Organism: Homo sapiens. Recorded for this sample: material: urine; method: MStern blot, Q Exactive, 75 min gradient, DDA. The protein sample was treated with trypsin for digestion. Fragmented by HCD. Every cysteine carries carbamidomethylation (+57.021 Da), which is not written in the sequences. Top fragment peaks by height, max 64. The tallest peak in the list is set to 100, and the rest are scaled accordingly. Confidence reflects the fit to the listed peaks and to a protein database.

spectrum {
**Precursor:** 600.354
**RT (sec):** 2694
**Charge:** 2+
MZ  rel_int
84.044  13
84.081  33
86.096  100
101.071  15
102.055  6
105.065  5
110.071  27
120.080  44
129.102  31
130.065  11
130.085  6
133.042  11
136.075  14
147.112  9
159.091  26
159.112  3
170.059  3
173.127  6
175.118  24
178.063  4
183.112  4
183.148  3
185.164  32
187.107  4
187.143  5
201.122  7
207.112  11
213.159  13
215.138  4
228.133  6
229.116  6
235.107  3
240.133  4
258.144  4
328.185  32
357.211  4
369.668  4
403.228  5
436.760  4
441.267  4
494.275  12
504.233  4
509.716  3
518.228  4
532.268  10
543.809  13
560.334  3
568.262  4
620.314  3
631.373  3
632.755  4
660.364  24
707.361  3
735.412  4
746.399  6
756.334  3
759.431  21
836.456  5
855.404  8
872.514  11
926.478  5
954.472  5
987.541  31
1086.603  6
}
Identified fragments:
y1 +R	175.118
y3 +LD	403.228
y4 +E	532.268
y5 +K	660.364
y6 +V	759.431
y7 +L	872.514
y7²⁺	436.760
y8 +D	987.541
y8²⁺	494.275
y9 +V	1086.603
y9²⁺	543.809
b2 +IV	213.159
b3 +D	328.185
b4 +L	441.267
a2	185.164
int. DL-CO	201.122
int. DL	229.116
int. KE-H2O	240.133
int. KE	258.144
int. VKE	357.211
imm(E-H2O)	84.044
imm(K-NH3)	84.081
imm(L/I)	86.096
imm(E)	102.055
Putative peptide: IVDLVKELDR, 99%
Calculated mass: 1198.6921 Da
Backbone bonds with an ion: 8 of 9
Protein: Alpha-1-antitrypsin (SERPINA1, P01009)
Location: 193-202
Species: Homo sapiens
Precursor neutral mass: 1198.693 Da